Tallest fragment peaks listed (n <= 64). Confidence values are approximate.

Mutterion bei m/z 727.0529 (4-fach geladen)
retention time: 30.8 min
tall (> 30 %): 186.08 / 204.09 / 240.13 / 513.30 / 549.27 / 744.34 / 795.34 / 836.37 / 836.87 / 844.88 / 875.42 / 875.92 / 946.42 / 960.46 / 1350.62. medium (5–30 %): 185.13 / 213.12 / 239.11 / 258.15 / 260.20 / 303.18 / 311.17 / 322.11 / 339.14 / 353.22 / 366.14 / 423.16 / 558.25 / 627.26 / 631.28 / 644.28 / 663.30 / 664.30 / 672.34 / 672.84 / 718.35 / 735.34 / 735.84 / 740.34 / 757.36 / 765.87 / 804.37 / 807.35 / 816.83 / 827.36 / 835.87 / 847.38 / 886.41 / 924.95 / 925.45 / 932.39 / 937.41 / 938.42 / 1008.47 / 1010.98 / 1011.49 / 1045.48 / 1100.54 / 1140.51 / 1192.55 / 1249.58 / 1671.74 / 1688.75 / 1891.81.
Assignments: 260.20 [y2], 549.27 [y4], 664.30 [y5], 795.34 [y6], 932.39 [y7], 1045.48 [y8], 1192.55 [y9], 1249.58 [y10], 1350.62 [y11], 744.34 [y12++], 339.14 [b3], 644.28 [b6], 757.36 [b7], 1140.51 [b10], 735.34 [y12-H2O++], 735.84 [y12-NH3++], 322.11 [b3-NH3], 423.16 [b4-NH3], 627.26 [b6-NH3], 740.34 [b7-NH3], 186.08 [HexNAc-H2O oxonium], 204.09 [HexNAc oxonium], 366.14 [HexHexNAc oxonium], 631.28 [Y1+++], 844.88 [Y0++], 946.42 [Y1++], 1688.75 [Y0], 1891.81 [Y1], 239.11 [int. HT]
Interpretation: SN(+1216.42)HTGFLHMDC(+57.02)EIK (confidence 0.90)
Monoisotopic mass: 2904.1675 Da
Precursor error: +5.1 ppm
Bond coverage: 10 of 13

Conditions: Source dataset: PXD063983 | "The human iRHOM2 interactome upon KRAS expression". The sample was prepared from Homo sapiens. The sample: material: cells (anti-HA immunoprecipitate); genotype: HA-iRhom2 wild type; treatment: GFP control; medium: DMEM high glucose with 10% FBS; extract: anti-HA pull-down, on-bead tryptic digest. Proteolysis was carried out with trypsin. Data were collected with HCD fragmentation on Q Exactive.